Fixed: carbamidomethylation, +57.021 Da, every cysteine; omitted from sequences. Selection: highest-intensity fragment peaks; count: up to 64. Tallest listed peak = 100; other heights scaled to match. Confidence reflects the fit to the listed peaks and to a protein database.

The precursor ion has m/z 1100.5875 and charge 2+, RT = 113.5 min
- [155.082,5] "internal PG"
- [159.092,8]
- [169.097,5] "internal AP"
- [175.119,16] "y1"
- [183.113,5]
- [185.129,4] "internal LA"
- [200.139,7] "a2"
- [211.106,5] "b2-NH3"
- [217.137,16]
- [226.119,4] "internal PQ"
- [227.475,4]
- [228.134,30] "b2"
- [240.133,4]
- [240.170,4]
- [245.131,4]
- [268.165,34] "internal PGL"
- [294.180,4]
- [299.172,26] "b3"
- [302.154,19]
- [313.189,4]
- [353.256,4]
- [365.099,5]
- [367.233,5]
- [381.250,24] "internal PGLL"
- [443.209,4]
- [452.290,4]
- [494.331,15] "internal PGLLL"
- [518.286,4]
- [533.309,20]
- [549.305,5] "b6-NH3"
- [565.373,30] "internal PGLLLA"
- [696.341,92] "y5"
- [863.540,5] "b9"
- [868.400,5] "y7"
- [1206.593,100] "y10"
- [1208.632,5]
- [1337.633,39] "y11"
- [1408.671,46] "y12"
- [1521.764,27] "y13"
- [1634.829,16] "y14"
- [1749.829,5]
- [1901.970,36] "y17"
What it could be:
#1 NLAPGLLLAMPQLGDPNFYR, 0.99
Modified residues: none
Elemental formula: C101H158N26O27S
Monoisotopic mass: 2199.1510 Da
Precursor mass error: +4.3 ppm
Intensity explained: 82%
Cleavages seen: 10 of 19
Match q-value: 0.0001
Source protein: UPF0301 protein MXAN_2022 (MXAN_2022, Q1DAS2)
Organism: Myxococcus xanthus

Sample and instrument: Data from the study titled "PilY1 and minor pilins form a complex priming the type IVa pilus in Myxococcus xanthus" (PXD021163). organism=Myxococcus xanthus DK 1622. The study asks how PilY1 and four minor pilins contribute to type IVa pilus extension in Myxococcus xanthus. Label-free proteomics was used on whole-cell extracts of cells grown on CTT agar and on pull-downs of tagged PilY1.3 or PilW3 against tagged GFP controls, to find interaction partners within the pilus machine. Conditions of this sample: strain: DK1622 derivative. For digestion, trypsin was used. Data were collected on Q Exactive.